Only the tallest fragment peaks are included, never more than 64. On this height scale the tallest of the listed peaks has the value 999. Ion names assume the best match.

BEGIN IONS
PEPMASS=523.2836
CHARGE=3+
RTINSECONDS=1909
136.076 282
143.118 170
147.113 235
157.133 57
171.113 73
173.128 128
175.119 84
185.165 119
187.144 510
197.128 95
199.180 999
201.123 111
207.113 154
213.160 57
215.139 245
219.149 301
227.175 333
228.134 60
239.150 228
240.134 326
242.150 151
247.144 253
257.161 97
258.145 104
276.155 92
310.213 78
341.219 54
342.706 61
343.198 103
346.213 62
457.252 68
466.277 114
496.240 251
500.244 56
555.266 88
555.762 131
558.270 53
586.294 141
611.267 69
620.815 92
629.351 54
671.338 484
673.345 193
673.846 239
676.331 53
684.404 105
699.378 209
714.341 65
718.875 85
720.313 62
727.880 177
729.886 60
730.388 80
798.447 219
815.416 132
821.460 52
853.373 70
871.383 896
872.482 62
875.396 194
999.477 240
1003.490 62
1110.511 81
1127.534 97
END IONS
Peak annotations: 136.076 immonium Y; 147.113 y1; 187.144 internal LT-CO; 197.128 internal LT-H2O; 199.180 a2; 215.139 internal LT; 227.175 b2; 242.150 internal LQ; 257.161 internal QK; 258.145 y2-H2O; 276.155 y2; 310.213 b3-H2O; 343.198 internal TLQ; 496.240 y4; 500.244 y8^2; 555.266 y9-H2O^2; 555.762 y9-NH3^2; 611.267 y5; 620.815 y10^2; 671.338 y11^2; 718.875 y12-H2O^2; 727.880 y12^2; 853.373 y7-H2O; 871.383 y7; 999.477 y8; 1110.511 y9-NH3; 1127.534 y9
Candidates, best first:
* ILTLQKPYDGYEK (prob. 99%)
Chemical formula: C73H114N16O22 | Theoretical neutral mass: 1566.8294 Da | Error: -0.2 ppm | Intensity explained: 58% | Bonds covered: 10 of 12 | Observed mass: 1566.829 Da | Residues whose order the peaks leave open: P7-Y8, G10-Y11

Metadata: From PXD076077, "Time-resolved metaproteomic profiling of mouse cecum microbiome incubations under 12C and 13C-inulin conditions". Protein cleavage by trypsin. The spectra come from Orbitrap Fusion, and fragmentation was by HCD.